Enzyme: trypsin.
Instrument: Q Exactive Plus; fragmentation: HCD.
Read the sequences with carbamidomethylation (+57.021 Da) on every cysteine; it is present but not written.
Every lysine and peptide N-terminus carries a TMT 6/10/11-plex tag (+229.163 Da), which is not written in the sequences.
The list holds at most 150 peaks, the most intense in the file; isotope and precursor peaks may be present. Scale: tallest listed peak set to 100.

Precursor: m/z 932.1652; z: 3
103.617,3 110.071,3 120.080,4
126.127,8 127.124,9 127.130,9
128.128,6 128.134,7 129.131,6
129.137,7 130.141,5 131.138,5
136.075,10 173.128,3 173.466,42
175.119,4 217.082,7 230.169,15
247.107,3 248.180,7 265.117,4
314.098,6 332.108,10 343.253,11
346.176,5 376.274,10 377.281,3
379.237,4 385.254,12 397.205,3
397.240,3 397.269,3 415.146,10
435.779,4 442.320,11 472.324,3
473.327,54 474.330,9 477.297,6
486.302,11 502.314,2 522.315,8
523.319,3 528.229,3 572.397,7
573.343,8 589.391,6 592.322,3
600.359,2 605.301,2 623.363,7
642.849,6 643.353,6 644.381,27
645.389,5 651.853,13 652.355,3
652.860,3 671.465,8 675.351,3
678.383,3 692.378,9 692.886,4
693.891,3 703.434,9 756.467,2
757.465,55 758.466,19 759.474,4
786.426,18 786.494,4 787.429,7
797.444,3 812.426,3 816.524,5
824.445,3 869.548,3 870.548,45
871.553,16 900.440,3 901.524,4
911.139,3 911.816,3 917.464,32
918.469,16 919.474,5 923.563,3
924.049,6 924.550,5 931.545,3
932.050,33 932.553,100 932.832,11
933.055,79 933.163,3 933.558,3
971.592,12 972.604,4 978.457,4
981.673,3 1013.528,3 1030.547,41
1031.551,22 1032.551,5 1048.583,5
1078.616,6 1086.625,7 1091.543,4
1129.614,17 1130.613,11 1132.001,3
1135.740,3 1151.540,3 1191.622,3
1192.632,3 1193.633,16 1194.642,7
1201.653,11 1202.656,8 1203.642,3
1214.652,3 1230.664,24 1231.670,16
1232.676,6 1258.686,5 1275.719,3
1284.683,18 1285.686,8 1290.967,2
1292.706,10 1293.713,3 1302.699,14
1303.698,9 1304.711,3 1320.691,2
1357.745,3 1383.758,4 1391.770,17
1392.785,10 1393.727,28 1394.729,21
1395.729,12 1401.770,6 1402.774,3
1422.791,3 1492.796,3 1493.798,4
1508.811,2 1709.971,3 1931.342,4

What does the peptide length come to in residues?
The peptide is 22 residues long.

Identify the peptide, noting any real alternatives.
TLEALLTDDTVYTVIMYTHPIR, 0.98

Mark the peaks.
b5 = 757.465, b6 = 870.548, y8 = 1030.547, y7 = 917.464, y11 = 1393.727, b4 = 644.381, y10 = 1230.664, y8 isotope = 1031.551, y11 isotope = 1394.729, b5 isotope = 758.466, b10-H2O = 1284.683, y6 = 786.426, y9 = 1129.614, y7 isotope = 918.469, b6 isotope = 871.553, y10 isotope = 1231.670, whole tag = 230.169, b10 = 1302.699, b7 = 971.592, y3 = 385.254, y11 2nd isotope = 1395.729, y9 isotope = 1130.613, b9 = 1201.653, imm(Y) = 136.075, internal TDD = 332.108, b10 isotope = 1303.698, reporter ion = 127.124, reporter ion = 127.130, reporter ion = 126.127, b3 = 573.343, b10-H2O isotope = 1285.686, b9 isotope = 1202.656, y4 = 522.315, reporter ion = 128.134, reporter ion = 129.137, b8 = 1086.625, y6 isotope = 787.429, internal TD = 217.082, y5 = 623.363, reporter ion = 128.128, y10 2nd isotope = 1232.676, reporter ion = 129.131, b11 = 1401.770, internal TDD-H2O = 314.098, y7 2nd isotope = 919.474, y8 2nd isotope = 1032.551, reporter ion = 130.141, reporter ion = 131.138, b4 isotope = 645.389, y1 = 175.119, internal YT = 265.117, b11-H2O = 1383.758, b5 2nd isotope = 759.474, y12 isotope = 1493.798, internal YT-H2O = 247.107, y12 = 1492.796, y4 isotope = 523.319, y7-NH3 = 900.440, b11 isotope = 1402.774, y8-NH3 = 1013.528, b10 2nd isotope = 1304.711, imm(H) = 110.071
Likely co-fragmented peptide: IVFNLFDDVVPK, charge 2, m/z 932.55; its peaks: y1 = 376.274, b2 = 442.320, y2 = 473.327, y3 = 572.397, b3 = 589.391, y4 = 671.465, b4 = 703.434, y5 = 786.494, y6 = 901.524, y7 = 1048.583, b7 = 1078.616, b8 = 1193.633, y9 = 1275.719, b9 = 1292.706, b10 = 1391.770